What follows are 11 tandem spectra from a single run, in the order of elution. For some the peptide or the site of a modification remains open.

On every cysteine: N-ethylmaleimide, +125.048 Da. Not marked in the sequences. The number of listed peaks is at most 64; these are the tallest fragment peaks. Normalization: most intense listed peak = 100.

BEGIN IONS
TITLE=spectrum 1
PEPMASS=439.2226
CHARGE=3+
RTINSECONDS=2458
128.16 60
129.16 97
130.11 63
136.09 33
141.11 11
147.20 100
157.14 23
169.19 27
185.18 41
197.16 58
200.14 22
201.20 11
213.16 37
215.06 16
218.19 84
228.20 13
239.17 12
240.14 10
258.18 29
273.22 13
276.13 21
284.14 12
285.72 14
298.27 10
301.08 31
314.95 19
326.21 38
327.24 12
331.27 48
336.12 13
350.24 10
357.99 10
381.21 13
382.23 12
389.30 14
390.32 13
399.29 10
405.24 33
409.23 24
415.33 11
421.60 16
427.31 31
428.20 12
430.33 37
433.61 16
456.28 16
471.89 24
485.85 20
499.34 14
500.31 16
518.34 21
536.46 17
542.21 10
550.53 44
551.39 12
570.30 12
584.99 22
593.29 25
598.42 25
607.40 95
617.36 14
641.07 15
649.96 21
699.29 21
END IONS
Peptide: (ac)-LYHNEVEIEK - probable
Precursor error: +0.3 ppm
Explained intensity: 29%
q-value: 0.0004
Order not shown by the fragments: L1-Y2
Peak identities:
| m/z | ion |
|---|---|
| 128.16 | a1 |
| 129.16 | y1-H2O |
| 136.09 | Imm-Y |
| 147.20 | y1 |
| 258.18 | y2-H2O |
| 276.13 | y2 |
| 285.72 | b4^2 |
| 350.24 | b5^2 |
| 389.30 | y3 |
| 456.28 | b3 |
| 499.34 | y8^2 |
| 500.31 | y4-H2O |
| 518.34 | y4 |
| 570.30 | b4 |
| 617.36 | y5 |
| 699.29 | b5 |

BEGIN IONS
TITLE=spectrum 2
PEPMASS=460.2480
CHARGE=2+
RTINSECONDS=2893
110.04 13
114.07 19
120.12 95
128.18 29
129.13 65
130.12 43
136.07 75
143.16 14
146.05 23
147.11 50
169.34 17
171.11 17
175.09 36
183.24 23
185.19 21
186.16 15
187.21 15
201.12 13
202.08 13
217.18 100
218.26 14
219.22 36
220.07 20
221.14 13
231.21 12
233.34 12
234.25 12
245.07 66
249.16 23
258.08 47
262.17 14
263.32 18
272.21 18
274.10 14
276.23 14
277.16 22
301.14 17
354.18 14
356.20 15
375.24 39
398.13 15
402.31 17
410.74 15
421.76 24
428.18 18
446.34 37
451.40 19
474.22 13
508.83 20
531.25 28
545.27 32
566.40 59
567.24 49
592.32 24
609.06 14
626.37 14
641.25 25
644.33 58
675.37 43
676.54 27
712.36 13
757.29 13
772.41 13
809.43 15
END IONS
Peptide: (+26)-FASNVVEK - probable
Precursor error: +0.4 ppm
Explained intensity: 39%
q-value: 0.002
Order not shown by the fragments: F1-A2, S3-N4
Peak identities:
| m/z | ion |
|---|---|
| 120.12 | Imm-F |
| 129.13 | y1-H2O |
| 146.05 | a1 |
| 147.11 | y1 |
| 217.18 | a2 |
| 245.07 | b2 |
| 276.23 | y2 |
| 375.24 | y3 |
| 428.18 | b4-H2O |
| 446.34 | b4 |
| 451.40 | prec-H2O^2 |
| 474.22 | y4 |
| 545.27 | b5 |
| 626.37 | b6-H2O |
| 644.33 | b6 |
| 675.37 | y6 |

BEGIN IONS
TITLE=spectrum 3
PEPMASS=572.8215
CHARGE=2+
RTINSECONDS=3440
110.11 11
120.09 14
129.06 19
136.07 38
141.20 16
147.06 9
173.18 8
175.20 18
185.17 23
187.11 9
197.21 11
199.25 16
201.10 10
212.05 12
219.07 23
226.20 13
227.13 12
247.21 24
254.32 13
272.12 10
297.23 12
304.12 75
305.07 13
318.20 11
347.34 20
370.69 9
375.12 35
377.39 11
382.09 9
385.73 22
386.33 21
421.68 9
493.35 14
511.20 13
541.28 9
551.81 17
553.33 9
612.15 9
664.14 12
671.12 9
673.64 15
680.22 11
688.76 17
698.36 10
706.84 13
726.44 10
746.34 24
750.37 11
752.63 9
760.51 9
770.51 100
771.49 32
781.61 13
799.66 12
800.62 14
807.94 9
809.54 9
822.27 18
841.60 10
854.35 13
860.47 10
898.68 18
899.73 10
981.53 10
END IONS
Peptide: (+26)-YGGAPQALTLK - probable
Precursor error: -0.3 ppm
Explained intensity: 40%
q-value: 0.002
Source protein: AP-2 complex subunit alpha-1 (AP2A1, O95782)
Position in protein: 846-856
Protein's organism: Homo sapiens
Order not shown by the fragments: Y1-G2, Q6-L10
Peak identities:
| m/z | ion |
|---|---|
| 129.06 | y1-H2O |
| 136.07 | Imm-Y |
| 147.06 | y1 |
| 219.07 | a2 |
| 247.21 | b2 |
| 304.12 | b3 |
| 375.12 | b4 |
| 673.64 | y6 |
| 770.51 | y7 |
| 771.49 | y7 13C |
| 841.60 | y8 |
| 898.68 | y9 |
| 899.73 | y9 13C |
| 981.53 | b10-NH3 |

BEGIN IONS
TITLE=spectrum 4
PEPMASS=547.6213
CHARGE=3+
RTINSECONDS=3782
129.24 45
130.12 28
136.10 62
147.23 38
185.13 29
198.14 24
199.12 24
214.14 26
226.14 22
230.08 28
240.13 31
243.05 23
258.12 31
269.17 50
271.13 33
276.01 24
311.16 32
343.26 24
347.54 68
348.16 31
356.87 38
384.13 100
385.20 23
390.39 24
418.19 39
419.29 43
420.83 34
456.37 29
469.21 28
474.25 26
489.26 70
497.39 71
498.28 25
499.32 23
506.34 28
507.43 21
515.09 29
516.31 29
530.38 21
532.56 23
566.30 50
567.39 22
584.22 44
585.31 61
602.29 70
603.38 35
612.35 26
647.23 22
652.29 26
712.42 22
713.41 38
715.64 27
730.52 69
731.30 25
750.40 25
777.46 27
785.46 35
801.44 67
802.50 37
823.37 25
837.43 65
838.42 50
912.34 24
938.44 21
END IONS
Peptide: (+26)-IEDLSQQAQLAAAEK - probable
Precursor error: +0.2 ppm
Explained intensity: 38%
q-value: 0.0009
Order not shown by the fragments: I1-E2
Peak identities:
| m/z | ion |
|---|---|
| 147.23 | y1 |
| 269.17 | b2 |
| 276.01 | y2 |
| 384.13 | b3 |
| 385.20 | b3 13C |
| 418.19 | y4 |
| 420.83 | b7^2 |
| 456.37 | b8^2 or y9-H2O^2 |
| 489.26 | y5 |
| 497.39 | b4 |
| 498.28 | b4 13C |
| 584.22 | b5 |
| 602.29 | y6 |
| 603.38 | y6 13C |
| 612.35 | b11^2 |
| 712.42 | b6 |
| 730.52 | y7 |
| 801.44 | y8 |
| 802.50 | y8 13C |

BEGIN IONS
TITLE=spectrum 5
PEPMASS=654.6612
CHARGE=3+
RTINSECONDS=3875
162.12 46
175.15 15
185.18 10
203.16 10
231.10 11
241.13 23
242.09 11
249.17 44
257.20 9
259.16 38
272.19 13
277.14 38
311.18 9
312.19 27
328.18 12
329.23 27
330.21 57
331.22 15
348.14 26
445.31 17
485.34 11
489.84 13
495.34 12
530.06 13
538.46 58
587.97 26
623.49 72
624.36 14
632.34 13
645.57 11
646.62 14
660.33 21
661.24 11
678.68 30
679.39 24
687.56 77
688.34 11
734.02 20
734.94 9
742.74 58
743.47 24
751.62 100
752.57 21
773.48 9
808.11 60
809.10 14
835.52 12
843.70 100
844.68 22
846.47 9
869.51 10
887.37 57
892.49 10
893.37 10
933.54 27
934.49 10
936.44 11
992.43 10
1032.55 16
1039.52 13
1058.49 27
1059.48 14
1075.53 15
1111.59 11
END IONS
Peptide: (ac)-FSALQQAVPTESTDNRR - likely
Peak identities:
| m/z | ion |
|---|---|
| 162.12 | a1 |
| 175.15 | y1 |
| 249.17 | a2 |
| 259.16 | b2-H2O |
| 277.14 | b2 |
| 330.21 | b3-H2O |
| 348.14 | b3 |
| 445.31 | y3 |
| 489.84 | y8^2 |
| 538.46 | y9^2 |
| 587.97 | y10^2 |
| 623.49 | y11^2 |
| 687.56 | y12^2 |
| 751.62 | y13^2 |
| 808.11 | y14^2 |
| 843.70 | y15^2 |
| 887.37 | b8 or y16^2 |
| 1075.53 | y9 |

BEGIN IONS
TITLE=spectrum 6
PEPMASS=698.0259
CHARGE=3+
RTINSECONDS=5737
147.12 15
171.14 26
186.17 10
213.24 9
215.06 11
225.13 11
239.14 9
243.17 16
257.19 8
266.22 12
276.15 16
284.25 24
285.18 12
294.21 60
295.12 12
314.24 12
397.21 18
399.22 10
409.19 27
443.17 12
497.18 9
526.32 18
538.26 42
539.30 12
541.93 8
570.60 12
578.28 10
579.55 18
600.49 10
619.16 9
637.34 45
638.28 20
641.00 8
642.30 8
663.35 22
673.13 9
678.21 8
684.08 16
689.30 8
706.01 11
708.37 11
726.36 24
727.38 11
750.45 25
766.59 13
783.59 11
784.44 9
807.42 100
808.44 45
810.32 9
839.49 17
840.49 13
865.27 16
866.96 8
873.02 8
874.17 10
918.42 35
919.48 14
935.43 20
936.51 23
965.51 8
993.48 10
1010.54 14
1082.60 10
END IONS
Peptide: (ac)-LKLEAELGNM(ox)QGLVEDFK - likely
Peak identities:
| m/z | ion |
|---|---|
| 147.12 | y1 |
| 266.22 | b2-H2O |
| 276.15 | y2-H2O |
| 284.25 | b2 |
| 294.21 | y2 |
| 397.21 | b3 |
| 409.19 | y3 |
| 526.32 | b4 |
| 538.26 | y4 |
| 539.30 | y4 13C |
| 541.93 | y9^2 |
| 579.55 | b10^2 |
| 637.34 | y5 |
| 638.28 | y5 13C |
| 684.08 | y12^2 |
| 708.37 | b6-H2O |
| 726.36 | b6 |
| 727.38 | b6 13C |
| 750.45 | y6 |
| 807.42 | y7 |
| 808.44 | y7 13C |
| 839.49 | b7 |
| 918.42 | y8-NH3 |
| 919.48 | y8-NH3 13C |
| 935.43 | y8 |
| 1010.54 | b9 |
| 1082.60 | y9 |

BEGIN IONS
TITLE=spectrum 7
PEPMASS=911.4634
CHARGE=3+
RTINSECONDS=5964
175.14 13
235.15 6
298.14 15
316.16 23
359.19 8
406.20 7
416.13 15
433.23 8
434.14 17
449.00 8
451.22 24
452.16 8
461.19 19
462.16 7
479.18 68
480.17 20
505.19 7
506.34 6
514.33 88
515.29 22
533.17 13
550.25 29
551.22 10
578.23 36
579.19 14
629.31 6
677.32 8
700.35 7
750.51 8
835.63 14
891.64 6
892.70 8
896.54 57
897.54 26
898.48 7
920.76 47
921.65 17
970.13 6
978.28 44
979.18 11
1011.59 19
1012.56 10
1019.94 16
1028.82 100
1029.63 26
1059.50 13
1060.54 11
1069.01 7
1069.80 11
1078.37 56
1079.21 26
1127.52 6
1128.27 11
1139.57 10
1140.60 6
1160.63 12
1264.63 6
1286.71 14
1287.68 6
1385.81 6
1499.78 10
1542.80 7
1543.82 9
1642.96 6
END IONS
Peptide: CSYVVTN(deam)GLGINVFKDPVADPNKR - probable
Precursor error: +1.6 ppm
Explained intensity: 73%
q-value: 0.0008
Source protein: Nicotinamide phosphoribosyltransferase (NAMPT, P43490)
Position in protein: 401-424
Protein's organism: Homo sapiens
Order not shown by the fragments: C1-S2, G8-L9, G10-I11, P17-V18, P21-K23
Peak identities:
| m/z | ion |
|---|---|
| 175.14 | y1 |
| 298.14 | b2-H2O |
| 316.16 | b2 |
| 449.00 | y8^2 |
| 451.22 | a3 |
| 461.19 | b3-H2O |
| 462.16 | b3-H2O 13C |
| 479.18 | b3 |
| 480.17 | b3 13C |
| 514.33 | y4 |
| 515.29 | y4 13C |
| 550.25 | a4 |
| 578.23 | b4 |
| 579.19 | b4 13C |
| 629.31 | y5 |
| 677.32 | b5 |
| 700.35 | y6 |
| 750.51 | y13^2 |
| 835.63 | y15^2 |
| 896.54 | y8 |
| 897.54 | y8 13C |
| 920.76 | y17^2 |
| 978.28 | y18^2 |
| 1011.59 | y9 |
| 1012.56 | y9 13C |
| 1028.82 | y19^2 |
| 1069.01 | y20-H2O^2 |
| 1078.37 | y20^2 |
| 1127.52 | y21^2 |
| 1139.57 | y10 |
| 1140.60 | y10 13C |
| 1286.71 | y11 |
| 1287.68 | y11 13C |
| 1385.81 | y12 |
| 1499.78 | y13 |

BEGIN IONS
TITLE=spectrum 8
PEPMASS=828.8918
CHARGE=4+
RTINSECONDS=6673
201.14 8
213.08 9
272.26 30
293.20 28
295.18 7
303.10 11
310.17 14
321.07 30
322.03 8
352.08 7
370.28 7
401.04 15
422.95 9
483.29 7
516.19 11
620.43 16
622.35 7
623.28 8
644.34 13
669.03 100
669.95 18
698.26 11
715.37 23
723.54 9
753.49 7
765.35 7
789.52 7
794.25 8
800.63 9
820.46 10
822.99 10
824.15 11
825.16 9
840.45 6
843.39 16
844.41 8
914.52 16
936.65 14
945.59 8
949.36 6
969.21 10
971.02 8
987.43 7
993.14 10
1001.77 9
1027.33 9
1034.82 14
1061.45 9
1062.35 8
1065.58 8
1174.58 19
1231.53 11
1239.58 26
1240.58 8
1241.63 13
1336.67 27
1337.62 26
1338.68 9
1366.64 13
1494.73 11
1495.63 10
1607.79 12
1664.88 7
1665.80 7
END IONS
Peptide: (ac)-DYLGDFIEHYAQLGPSQPPDLAQAQDEPR - likely
Peak identities:
| m/z | ion |
|---|---|
| 201.14 | y3^2 |
| 272.26 | y2 |
| 293.20 | a2 |
| 303.10 | b2-H2O |
| 321.07 | b2 |
| 516.19 | y4 |
| 620.43 | y11^2 |
| 644.34 | y5 |
| 669.03 | y12^2 |
| 698.26 | y6-NH3 |
| 715.37 | y6 |
| 753.49 | b6 |
| 843.39 | y7 |
| 914.52 | y8 |
| 1239.58 | y11 |
| 1240.58 | y11 13C |
| 1336.67 | y12 |
| 1337.62 | y12 13C |
| 1366.64 | b11 |
| 1494.73 | b12 |
| 1495.63 | b12 13C |
| 1607.79 | b13 |
| 1664.88 | b14 |
| 1665.80 | b14 13C |

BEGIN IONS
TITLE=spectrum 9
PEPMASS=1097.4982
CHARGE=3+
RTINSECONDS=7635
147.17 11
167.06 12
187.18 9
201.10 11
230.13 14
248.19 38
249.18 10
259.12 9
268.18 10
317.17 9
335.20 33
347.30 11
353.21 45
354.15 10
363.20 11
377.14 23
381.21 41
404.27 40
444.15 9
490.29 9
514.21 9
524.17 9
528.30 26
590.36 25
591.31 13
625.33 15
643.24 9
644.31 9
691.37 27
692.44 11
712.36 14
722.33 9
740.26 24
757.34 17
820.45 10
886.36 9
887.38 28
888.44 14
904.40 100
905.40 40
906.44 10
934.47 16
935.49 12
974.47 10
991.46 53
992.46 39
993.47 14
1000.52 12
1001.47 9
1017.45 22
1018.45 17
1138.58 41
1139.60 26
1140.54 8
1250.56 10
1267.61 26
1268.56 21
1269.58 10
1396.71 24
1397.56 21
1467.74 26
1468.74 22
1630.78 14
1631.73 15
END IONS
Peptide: not identified

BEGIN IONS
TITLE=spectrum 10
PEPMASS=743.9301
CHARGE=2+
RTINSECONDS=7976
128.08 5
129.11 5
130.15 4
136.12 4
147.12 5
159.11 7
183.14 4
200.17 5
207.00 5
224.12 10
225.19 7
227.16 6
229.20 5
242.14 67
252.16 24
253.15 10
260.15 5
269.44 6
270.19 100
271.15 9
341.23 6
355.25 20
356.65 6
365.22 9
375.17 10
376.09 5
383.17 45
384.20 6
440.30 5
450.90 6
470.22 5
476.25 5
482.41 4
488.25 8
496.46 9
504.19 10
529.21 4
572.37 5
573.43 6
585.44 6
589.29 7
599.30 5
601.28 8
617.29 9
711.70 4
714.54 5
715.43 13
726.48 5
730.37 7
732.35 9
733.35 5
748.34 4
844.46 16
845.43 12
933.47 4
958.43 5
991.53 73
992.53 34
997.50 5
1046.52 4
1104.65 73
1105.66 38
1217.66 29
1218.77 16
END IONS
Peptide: (ac)-NLLIFENLIDLK - likely
Peak identities:
| m/z | ion |
|---|---|
| 147.12 | y1 |
| 242.14 | a2 |
| 252.16 | b2-H2O |
| 260.15 | y2 |
| 270.19 | b2 |
| 355.25 | a3 |
| 365.22 | b3-H2O |
| 375.17 | y3 |
| 383.17 | b3 |
| 384.20 | b3 13C |
| 470.22 | y4-H2O |
| 488.25 | y4 |
| 496.46 | y8^2 or b4 |
| 601.28 | y5 |
| 715.43 | y6 |
| 844.46 | y7 |
| 991.53 | y8 |
| 992.53 | y8 13C |
| 1104.65 | y9 |
| 1105.66 | y9 13C |
| 1217.66 | y10 |
| 1218.77 | y10 13C |

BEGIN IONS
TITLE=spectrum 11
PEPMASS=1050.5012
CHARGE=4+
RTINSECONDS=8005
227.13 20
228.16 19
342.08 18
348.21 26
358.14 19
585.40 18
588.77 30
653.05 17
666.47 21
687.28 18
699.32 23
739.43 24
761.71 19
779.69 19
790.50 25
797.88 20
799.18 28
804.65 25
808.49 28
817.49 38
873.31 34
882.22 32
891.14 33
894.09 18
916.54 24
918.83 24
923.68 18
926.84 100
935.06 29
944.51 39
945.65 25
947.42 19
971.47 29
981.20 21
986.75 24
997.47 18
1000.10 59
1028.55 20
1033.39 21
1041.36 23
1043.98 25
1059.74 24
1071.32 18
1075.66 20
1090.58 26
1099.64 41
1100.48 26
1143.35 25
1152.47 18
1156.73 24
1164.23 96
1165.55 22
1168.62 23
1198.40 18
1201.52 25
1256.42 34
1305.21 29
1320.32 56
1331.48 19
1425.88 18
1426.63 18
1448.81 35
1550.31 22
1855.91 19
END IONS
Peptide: MPEEVHHGEEEVETFAFQAEIAQLM(ox)SLIINTFYSNK via the M+1 peak - probable
Explained intensity: 36%
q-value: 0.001
Order not shown by the fragments: M1-E3, E4-E11, V12-T14, Q18-E20, I21-A22, L24-L27, N30-Y33, S34-K36
Peak identities:
| m/z | ion |
|---|---|
| 348.21 | y3 |
| 358.14 | b3 |
| 653.05 | b11^2 |
| 817.49 | b14^2 |
| 873.31 | y7 |
| 891.14 | b15^2 |
| 926.84 | b16^2 |
| 986.75 | y8 |
| 1000.10 | b17^2 |
| 1090.58 | b19-H2O^2 |
| 1099.64 | y9 or b19^2 |
| 1164.23 | b20^2 |
| 1256.42 | b22^2 |
| 1320.32 | b23^2 |
| 1550.31 | b27^2 |

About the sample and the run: Organisms in this study: Homo sapiens and Mus musculus. Conditions of this sample: extract: in-gel tryptic digest. The proteins had been digested by trypsin. Tandem mass spectra were obtained on Orbitrap Fusion Lumos by means of HCD fragmentation. The fragment scans are low resolution (about ±0.5 m/z).